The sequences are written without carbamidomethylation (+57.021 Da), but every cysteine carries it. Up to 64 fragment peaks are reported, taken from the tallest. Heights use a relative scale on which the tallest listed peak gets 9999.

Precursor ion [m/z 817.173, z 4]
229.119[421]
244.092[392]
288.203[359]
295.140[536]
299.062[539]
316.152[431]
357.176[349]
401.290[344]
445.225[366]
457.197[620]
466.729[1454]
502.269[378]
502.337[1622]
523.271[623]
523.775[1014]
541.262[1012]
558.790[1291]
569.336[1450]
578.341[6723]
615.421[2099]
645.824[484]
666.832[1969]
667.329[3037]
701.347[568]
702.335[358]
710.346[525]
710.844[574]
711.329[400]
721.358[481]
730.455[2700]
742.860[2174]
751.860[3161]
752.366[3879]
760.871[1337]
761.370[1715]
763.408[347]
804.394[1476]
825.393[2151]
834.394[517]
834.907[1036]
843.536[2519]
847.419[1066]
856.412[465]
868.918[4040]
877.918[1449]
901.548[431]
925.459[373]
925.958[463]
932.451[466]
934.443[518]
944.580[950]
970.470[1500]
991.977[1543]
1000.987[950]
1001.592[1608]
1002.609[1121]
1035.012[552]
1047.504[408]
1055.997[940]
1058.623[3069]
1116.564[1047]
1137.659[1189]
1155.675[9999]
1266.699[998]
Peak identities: 288.20 (y2 +IR), 401.29 (y3 +L), 502.34 (y4 +T), 615.42 (y5 +L), 730.46 (y6 +D), 843.54 (y7 +L), 944.58 (y8 +T), 1001.59 (y9 +G), 1058.62 (y10 +G), 1155.68 (y11 +P), 578.34 (y11++), 457.20 (b3 +(carb)-PCR), 667.33 (b5 +PL), 804.39 (b6 +H), 932.45 (b7 +Q), 466.73 (b7++), 523.27 (b8++ +L), 1116.56 (b9 +A), 558.79 (b9++), 666.83 (b11++ +TD), 710.35 (b12++ +S), 760.87 (b13++ +T), 834.39 (b14++ +F), 877.92 (b15++ +S), 934.44 (b16++ +L), 991.98 (b17++ +D), 1056.00 (b18++ +Q), 1137.66 (y11-H2O), 569.34 (y11-H2O++), 1266.70 (y12-NH3), 701.35 (b12-H2O++), 751.86 (b13-H2O++), 752.37 (b13-NH3++), 825.39 (b14-H2O++), 868.92 (b15-H2O++), 925.46 (b16-H2O++), 925.96 (b16-NH3++), 1047.50 (b18-NH3++), 229.12 (internal LD), 244.09 (internal DQ), 316.15 (internal SLD), 357.18 (internal LDQ), 541.26 (internal PGGTLD), 710.84 (b12++ isotope), 761.37 (b13++ isotope)
Call: (carb)-PCRPLHQLATDSTFSLDQPGGTLDLTLIR
Confidence: 0.99
Other possibilities: none
Modified residues: carbamylation on the N-terminus; Calculated mass: 3264.6561 Da; Explained intensity: 84%; Taxon: Homo sapiens; Observed mass: 3264.663 Da; Order taken from the database: P1-R3, P4-L5, T10-D11, I28-R29

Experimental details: organism=Homo sapiens. Precursors were fragmented using HCD.